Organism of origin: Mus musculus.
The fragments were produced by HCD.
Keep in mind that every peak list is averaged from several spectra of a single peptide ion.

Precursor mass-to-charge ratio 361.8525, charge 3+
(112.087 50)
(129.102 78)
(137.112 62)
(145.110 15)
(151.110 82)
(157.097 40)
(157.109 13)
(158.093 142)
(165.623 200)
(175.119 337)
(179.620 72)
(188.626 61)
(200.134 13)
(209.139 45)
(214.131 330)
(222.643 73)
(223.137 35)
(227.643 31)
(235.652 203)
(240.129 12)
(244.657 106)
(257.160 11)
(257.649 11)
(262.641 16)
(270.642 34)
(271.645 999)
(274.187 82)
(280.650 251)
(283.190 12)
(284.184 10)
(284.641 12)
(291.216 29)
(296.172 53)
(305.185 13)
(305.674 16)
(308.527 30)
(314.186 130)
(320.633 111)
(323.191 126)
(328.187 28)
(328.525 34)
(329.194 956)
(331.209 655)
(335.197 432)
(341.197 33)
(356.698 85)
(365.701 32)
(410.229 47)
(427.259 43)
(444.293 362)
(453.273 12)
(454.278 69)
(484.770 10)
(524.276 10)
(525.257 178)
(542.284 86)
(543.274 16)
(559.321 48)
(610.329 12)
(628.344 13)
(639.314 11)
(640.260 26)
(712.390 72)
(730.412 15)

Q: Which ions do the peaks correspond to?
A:
ion	m/z
y1 +R	175.119
y2 +V	274.187
y3 +G	331.209
y4 +I	444.293
y5 +D	559.321
b1(2+) +(+144.10)-R	151.110
b2(2+) +G	179.620
b4 +S(+79.97)D	640.260
b4(2+)	320.633
y1-H2O	157.109
y1-NH3	158.093
y2-NH3	257.160
y3-NH3	314.186
y6-H3PO4	628.344
b3-H3PO4(2+)	214.131
b4-H3PO4	542.284
b4-H3PO4(2+)	271.645
b5-H3PO4(2+)	328.187
b6-H3PO4	712.390
b6-H3PO4(2+)	356.698
prec-H3PO4(3+)	329.194
internal-GV-CO	129.102
internal-GV	157.097
R-NH3 immonium	112.087
tag ion	145.110

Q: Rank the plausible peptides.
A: (+144.10)-RGS(+79.97)DIGVR
Confidence: 99%

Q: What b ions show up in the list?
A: b1, b2 and b4.

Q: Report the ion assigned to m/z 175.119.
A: What appears at m/z 175.119 is y1, namely the last residue (R), charge 1+.